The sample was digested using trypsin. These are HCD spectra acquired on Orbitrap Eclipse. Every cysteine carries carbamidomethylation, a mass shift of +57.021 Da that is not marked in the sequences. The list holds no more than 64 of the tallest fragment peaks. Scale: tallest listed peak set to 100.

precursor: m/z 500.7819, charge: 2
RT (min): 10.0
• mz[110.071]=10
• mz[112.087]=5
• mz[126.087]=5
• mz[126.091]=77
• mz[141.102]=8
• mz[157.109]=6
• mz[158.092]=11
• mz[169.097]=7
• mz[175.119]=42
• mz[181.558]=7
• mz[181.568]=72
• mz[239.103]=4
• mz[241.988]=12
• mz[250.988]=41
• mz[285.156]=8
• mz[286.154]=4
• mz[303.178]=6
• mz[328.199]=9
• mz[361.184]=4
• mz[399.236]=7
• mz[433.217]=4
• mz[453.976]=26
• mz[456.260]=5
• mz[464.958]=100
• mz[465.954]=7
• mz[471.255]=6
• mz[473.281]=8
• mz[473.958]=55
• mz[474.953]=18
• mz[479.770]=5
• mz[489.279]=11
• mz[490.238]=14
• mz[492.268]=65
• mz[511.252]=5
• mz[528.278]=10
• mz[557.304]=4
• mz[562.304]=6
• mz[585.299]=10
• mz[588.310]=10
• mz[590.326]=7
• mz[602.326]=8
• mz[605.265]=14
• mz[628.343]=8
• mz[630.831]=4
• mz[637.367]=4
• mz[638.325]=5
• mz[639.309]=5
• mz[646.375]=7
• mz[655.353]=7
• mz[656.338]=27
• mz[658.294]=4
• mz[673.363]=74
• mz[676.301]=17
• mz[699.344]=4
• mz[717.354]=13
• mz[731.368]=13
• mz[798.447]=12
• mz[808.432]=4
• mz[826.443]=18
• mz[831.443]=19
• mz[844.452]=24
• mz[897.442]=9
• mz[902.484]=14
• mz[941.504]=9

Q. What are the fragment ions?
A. 175.119 = y1, 473.281 = y3, 602.326 = y4, 731.368 = y5, 844.452 = y6, 399.236 = b3, 528.278 = b4, 656.338 = b5, 826.443 = b6, 157.109 = y1-H2O, 158.092 = y1-NH3, 328.199 = y2-NH3, 456.260 = y3-NH3, 585.299 = y4-NH3, 511.252 = b4-NH3, 638.325 = b5-H2O, 639.309 = b5-NH3, 808.432 = b6-H2O, 628.343 = a5, 798.447 = a6, 492.268 = precursor-NH3^2+, 112.087 = imm R-NH3, 126.091 = imm K(ac)-NH3

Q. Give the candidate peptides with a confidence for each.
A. RLEEQK[+42.0106]R
Posterior probability: 99%